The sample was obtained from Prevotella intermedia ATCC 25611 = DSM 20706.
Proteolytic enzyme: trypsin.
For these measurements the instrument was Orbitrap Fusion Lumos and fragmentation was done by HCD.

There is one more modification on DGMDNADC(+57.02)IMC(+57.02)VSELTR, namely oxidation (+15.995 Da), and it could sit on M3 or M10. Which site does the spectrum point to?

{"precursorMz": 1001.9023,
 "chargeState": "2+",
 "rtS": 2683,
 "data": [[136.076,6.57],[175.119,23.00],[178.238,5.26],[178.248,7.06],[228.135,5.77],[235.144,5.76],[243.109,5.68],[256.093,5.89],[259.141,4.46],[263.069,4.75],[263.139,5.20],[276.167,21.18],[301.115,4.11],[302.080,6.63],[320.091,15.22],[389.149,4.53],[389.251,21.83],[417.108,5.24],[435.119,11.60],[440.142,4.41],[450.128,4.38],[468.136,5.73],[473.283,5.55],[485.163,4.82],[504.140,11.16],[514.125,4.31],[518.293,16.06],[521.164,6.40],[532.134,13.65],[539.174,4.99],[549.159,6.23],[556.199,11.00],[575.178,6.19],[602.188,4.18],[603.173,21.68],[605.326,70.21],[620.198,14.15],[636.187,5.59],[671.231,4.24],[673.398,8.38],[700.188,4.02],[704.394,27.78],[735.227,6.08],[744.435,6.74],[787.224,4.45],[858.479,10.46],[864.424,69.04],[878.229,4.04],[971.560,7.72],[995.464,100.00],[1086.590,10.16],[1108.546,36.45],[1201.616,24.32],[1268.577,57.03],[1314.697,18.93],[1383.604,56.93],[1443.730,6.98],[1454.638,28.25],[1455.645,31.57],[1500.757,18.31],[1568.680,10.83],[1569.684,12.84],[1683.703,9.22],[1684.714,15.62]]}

The modified site is M3, giving DGM(+15.99)DNADC(+57.02)IMC(+57.02)VSELTR. M3 accounts for y8 at 995.464, y10 at 1268.577 and y11 at 1383.604, which M10 cannot do.

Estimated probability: 99%
Assignments:
mz,ion
175.119,y1
276.167,y2
389.251,y3
518.293,y4
605.326,y5
704.394,y6
864.424,y7
995.464,y8
1108.546,y9
1268.577,y10
1383.604,y11
1454.638,y12
1568.680,y13
1683.703,y14
320.091,b3
435.119,b4
549.159,b5
620.198,b6
735.227,b7
259.141,y2-NH3
256.093,b3-CH4SO
302.080,b3-H2O
417.108,b4-H2O
485.163,b5-CH4SO
532.134,b5-NH3
556.199,b6-CH4SO
602.188,b6-H2O
603.173,b6-NH3
671.231,b7-CH4SO
878.229,b8-NH3
521.164,a5
263.069,M(+15.99)D internal
301.115,DNA internal
389.149,DC(+57.02)I internal
1455.645,y12 M+1
1569.684,y13 M+1
1684.714,y14 M+1